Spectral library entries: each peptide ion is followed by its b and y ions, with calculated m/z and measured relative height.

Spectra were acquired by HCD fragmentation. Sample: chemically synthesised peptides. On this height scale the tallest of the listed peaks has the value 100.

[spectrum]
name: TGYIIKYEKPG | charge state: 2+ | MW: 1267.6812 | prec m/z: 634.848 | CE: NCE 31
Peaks
Mz 159.0764 Int 5 <b_2>; Mz 173.0921 Int 100 <y_2>; Mz 301.1870 Int 10 <y_3>; Mz 322.1397 Int 51 <b_3>; Mz 361.1976 Int 2 <y_6(2+)>;
Mz 417.7396 Int 2 <y_7(2+)>; Mz 430.2296 Int 3 <y_4>; Mz 435.2238 Int 28 <b_4>; Mz 474.2816 Int 5 <y_8(2+)>; Mz 548.3079 Int 10 <b_5>;
Mz 555.8134 Int 8 <y_9(2+)>; Mz 584.3240 Int 6 <y_10(2+)>; Mz 593.2930 Int 12 <y_5>; Mz 597.3319 Int 5 <b_10(2+)>; Mz 676.4028 Int 3 <b_6>;
Mz 721.3879 Int 20 <y_6>; Mz 834.4720 Int 19 <y_7>; Mz 839.4662 Int 11 <b_7>; Mz 947.5560 Int 9 <y_8>; Mz 968.5088 Int 17 <b_8>;
Mz 1096.6038 Int 11 <b_9>; Mz 1110.6194 Int 2 <y_9>

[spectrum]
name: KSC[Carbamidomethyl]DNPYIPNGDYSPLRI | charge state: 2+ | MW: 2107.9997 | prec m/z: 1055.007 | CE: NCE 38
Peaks
Mz 216.1343 Int 5 <b_2>; Mz 376.1649 Int 10 <b_3>; Mz 491.1919 Int 24 <b_4>; Mz 498.3398 Int 6 <y_4>; Mz 585.3719 Int 11 <y_5>;
Mz 605.2348 Int 13 <b_5>; Mz 748.4352 Int 58 <y_6>; Mz 865.3509 Int 9 <b_7>; Mz 920.4836 Int 6 <y_8>; Mz 978.4349 Int 8 <b_8>;
Mz 1131.5793 Int 100 <y_10>; Mz 1244.6633 Int 11 <y_11>; Mz 1407.7267 Int 4 <y_12>; Mz 1504.7794 Int 8 <y_13>

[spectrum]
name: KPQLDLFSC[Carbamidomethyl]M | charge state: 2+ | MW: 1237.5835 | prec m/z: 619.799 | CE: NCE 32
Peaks
Mz 150.0583 Int 45 <y_1>; Mz 226.1550 Int 11 <b_2>; Mz 310.0890 Int 86 <y_2>; Mz 354.2136 Int 7 <b_3>; Mz 397.1210 Int 20 <y_3>;
Mz 421.7422 Int 3 <b_7(2+)>; Mz 465.2582 Int 8 <b_8(2+)>; Mz 467.2976 Int 11 <b_4>; Mz 544.1894 Int 4 <y_4>; Mz 582.3246 Int 23 <b_5>;
Mz 695.4086 Int 100 <b_6>; Mz 842.4771 Int 89 <b_7>; Mz 929.5091 Int 62 <b_8>; Mz 1089.5398 Int 20 <b_9>

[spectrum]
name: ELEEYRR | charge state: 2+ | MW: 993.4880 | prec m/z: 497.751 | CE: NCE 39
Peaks
Mz 175.1190 Int 100 <y_1>; Mz 243.1339 Int 24 <b_2>; Mz 312.1666 Int 34 <y_4(2+)>; Mz 331.2201 Int 2 <y_2>; Mz 372.1765 Int 7 <b_3>;
Mz 376.6879 Int 17 <y_5(2+)>; Mz 433.2299 Int 58 <y_6(2+)>; Mz 494.2834 Int 10 <y_3>; Mz 501.2191 Int 3 <b_4>; Mz 623.3260 Int 8 <y_4>;
Mz 752.3686 Int 15 <y_5>; Mz 820.3835 Int 16 <b_6>; Mz 865.4526 Int 1 <y_6>

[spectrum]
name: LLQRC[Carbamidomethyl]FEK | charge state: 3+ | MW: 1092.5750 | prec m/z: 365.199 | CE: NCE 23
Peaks
Mz 147.1128 Int 5 <y_1>; Mz 227.1754 Int 5 <b_2>; Mz 370.1814 Int 3 <y_5(2+)>; Mz 434.2107 Int 85 <y_6(2+)>; Mz 490.7527 Int 100 <y_7(2+)>

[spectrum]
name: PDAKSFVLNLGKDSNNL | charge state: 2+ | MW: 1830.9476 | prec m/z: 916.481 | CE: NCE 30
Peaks
Mz 132.1019 Int 22 <y_1>; Mz 213.0870 Int 100 <b_2>; Mz 284.1241 Int 95 <b_3>; Mz 412.2191 Int 71 <b_4>; Mz 499.2511 Int 44 <b_5>;
Mz 646.3195 Int 34 <b_6>; Mz 690.3417 Int 24 <y_6>; Mz 745.3879 Int 96 <b_7>; Mz 747.3632 Int 81 <y_7>; Mz 810.4412 Int 57 <y_15(2+)>;
Mz 850.9338 Int 73 <b_16(2+)>; Mz 858.4720 Int 57 <b_8>; Mz 860.4472 Int 98 <y_8>; Mz 974.4902 Int 76 <y_9>; Mz 1085.5990 Int 88 <b_10>;
Mz 1087.5742 Int 98 <y_10>; Mz 1186.6426 Int 35 <y_11>; Mz 1333.7111 Int 32 <y_12>; Mz 1420.7430 Int 35 <y_13>

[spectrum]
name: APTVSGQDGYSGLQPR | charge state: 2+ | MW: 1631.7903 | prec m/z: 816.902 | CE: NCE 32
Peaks
Mz 169.0972 Int 15 <b_2>; Mz 175.1190 Int 3 <y_1>; Mz 270.1448 Int 32 <b_3>; Mz 272.1717 Int 21 <y_2>; Mz 369.2133 Int 9 <b_4>;
Mz 400.2303 Int 8 <y_3>; Mz 456.2453 Int 5 <b_5>; Mz 570.3358 Int 9 <y_5>; Mz 641.3253 Int 2 <b_7>; Mz 657.3679 Int 14 <y_6>;
Mz 756.3522 Int 2 <b_8>; Mz 781.3839 Int 13 <y_15(2+)>; Mz 820.4312 Int 7 <y_7>; Mz 877.4526 Int 50 <y_8>; Mz 992.4796 Int 33 <y_9>;
Mz 1120.5382 Int 12 <y_10>; Mz 1177.5596 Int 49 <y_11>; Mz 1264.5917 Int 100 <y_12>; Mz 1363.6600 Int 24 <y_13>; Mz 1464.7078 Int 23 <y_14>

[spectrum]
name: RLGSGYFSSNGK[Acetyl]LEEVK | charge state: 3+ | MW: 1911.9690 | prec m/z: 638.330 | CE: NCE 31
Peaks
Mz 147.1128 Int 16 <y_1>; Mz 246.1812 Int 17 <y_2>; Mz 375.2238 Int 8 <y_3>; Mz 394.2316 Int 4 <y_6(2+)>; Mz 471.2674 Int 27 <b_5>;
Mz 479.7638 Int 3 <y_8(2+)>; Mz 504.2664 Int 22 <y_4>; Mz 563.7675 Int 4 <b_11(2+)>; Mz 617.3505 Int 33 <y_5>; Mz 634.3307 Int 100 <b_6>;
Mz 781.3992 Int 45 <b_7>; Mz 787.4560 Int 8 <y_6>; Mz 844.4775 Int 37 <y_7>; Mz 868.4312 Int 17 <b_8>; Mz 955.4632 Int 8 <b_9>;
Mz 1045.5524 Int 21 <y_9>; Mz 1069.5061 Int 3 <b_10>; Mz 1126.5276 Int 8 <b_11>; Mz 1132.5845 Int 16 <y_10>; Mz 1279.6528 Int 4 <y_11>

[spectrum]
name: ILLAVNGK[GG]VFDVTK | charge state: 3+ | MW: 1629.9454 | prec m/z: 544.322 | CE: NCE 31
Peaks
Mz 147.1128 Int 34 <y_1>; Mz 227.1754 Int 100 <b_2>; Mz 248.1605 Int 25 <y_2>; Mz 340.2595 Int 12 <b_3>; Mz 347.2289 Int 15 <y_3>;
Mz 462.2558 Int 25 <y_4>; Mz 504.2797 Int 12 <y_8(2+)>; Mz 561.3011 Int 34 <y_9(2+)>; Mz 609.3243 Int 48 <y_5>; Mz 610.8353 Int 50 <y_10(2+)>;
Mz 646.3539 Int 55 <y_11(2+)>; Mz 702.8959 Int 80 <y_12(2+)>; Mz 708.3926 Int 53 <y_6>; Mz 759.4379 Int 34 <y_13(2+)>; Mz 950.5306 Int 8 <y_7>;
Mz 1007.5520 Int 42 <y_8>; Mz 1121.5950 Int 50 <y_9>; Mz 1220.6633 Int 15 <y_10>